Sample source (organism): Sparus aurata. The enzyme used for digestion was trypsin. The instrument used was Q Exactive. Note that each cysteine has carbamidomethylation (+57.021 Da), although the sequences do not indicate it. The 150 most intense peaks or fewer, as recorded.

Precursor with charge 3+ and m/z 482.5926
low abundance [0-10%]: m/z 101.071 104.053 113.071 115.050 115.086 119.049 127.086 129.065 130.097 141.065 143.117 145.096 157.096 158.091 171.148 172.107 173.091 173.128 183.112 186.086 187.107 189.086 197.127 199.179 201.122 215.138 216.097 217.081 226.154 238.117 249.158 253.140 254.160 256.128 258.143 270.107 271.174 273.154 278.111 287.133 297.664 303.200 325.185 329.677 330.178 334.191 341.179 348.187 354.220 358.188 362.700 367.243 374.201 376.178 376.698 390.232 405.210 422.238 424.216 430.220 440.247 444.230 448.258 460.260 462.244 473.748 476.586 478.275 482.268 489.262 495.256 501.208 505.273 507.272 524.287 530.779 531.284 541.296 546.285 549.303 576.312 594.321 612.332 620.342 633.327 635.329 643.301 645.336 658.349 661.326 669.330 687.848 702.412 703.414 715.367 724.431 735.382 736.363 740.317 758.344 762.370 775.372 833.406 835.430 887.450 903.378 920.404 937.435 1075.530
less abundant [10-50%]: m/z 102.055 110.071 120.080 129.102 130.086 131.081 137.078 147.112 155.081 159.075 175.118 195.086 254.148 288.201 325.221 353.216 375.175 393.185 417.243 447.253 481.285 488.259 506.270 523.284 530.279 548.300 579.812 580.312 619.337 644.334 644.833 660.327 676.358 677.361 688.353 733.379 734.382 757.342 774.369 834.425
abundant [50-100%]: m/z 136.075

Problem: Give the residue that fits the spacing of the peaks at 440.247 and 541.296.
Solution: The observed gap, 101.049, agrees with the residue mass of threonine (T), 101.048.

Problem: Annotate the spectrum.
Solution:
mz,ion
147.112,y1
303.200,y3
390.232,y4
447.253,y5
548.300,y6
619.337,y7
676.358,y8
733.379,y9
834.425,y10
155.081,b2
254.148,b3
353.216,b4
440.247,b5
541.296,b6
612.332,b7
129.102,y1-H2O
130.086,y1-NH3
187.107,y4-NH3++
658.349,y8-H2O
329.677,y8-H2O++
715.367,y9-H2O
358.188,y9-H2O++
887.450,y11-H2O
444.230,y11-H2O++
1075.530,y13-H2O
422.238,b5-H2O
523.284,b6-H2O
594.321,b7-H2O
127.086,a2
226.154,a3
325.221,a4
476.586,precursor-H2O+++
186.086,internal GGA
216.097,internal TGG
287.133,internal ATGG
330.178,y8-H2O++ isotope
354.220,b4 isotope
448.258,y5 isotope
524.287,b6-H2O isotope
549.303,y6 isotope
620.342,y7 isotope
677.361,y8 isotope
734.382,y9 isotope
735.382,y9 2nd isotope
835.430,y10 isotope

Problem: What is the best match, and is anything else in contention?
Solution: PGVVSTATGGATGSGVK (confident, 99%)

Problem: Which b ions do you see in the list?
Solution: b2, b3, b4, b5, b6 and b7.

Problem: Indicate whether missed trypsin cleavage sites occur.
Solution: Missed cleavages: none.